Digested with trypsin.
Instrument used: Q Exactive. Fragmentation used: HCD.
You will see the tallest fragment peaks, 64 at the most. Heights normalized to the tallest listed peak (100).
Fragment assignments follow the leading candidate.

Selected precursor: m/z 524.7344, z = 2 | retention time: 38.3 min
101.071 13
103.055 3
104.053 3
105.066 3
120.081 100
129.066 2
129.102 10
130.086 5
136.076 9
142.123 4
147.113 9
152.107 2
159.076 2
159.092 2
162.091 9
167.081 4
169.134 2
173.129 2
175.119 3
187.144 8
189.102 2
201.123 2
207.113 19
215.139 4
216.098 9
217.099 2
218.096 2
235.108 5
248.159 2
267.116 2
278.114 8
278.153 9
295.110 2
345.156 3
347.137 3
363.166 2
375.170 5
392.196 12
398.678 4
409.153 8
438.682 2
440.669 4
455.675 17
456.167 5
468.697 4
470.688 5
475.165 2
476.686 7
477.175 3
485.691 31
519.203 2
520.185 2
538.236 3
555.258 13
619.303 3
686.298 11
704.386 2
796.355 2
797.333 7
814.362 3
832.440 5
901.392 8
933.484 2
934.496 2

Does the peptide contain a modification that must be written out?
None.

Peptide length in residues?
The peptide is 8 residues long.

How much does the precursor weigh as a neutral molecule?
Using (m/z − 1.00728) × 2, the mass is 1047.454 Da.

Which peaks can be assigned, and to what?
* 147.113 = y1 +K
* 278.153 = y2 +M
* 392.196 = y3 +N
* 555.258 = y4 +Y
* 686.298 = y5 +M
* 814.362 = y6 +Q
* 901.392 = y7 +S
* 235.108 = b2 +FS
* 363.166 = b3 +Q
* 129.102 = y1-H2O
* 130.086 = y1-NH3
* 375.170 = y3-NH3
* 538.236 = y4-NH3
* 797.333 = y6-NH3
* 217.099 = b2-H2O
* 345.156 = b3-H2O
* 477.175 = b4-NH3
* 207.113 = a2
* 216.098 = int SQ
* 267.116 = int MY-CO
* 278.114 = int YN
* 295.110 = int MY
* 347.137 = int SQM
* 409.153 = int MYN
* 101.071 = immonium Q
* 104.053 = immonium M
* 120.081 = immonium F
* 136.076 = immonium Y

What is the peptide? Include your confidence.
FSQMYNMK
Match probability: 99%

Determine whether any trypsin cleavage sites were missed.
Count: 0.

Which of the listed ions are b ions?
b2 and b3.

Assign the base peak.
m/z 120.081 is assigned as immonium F, that is, the immonium ion of phenylalanine.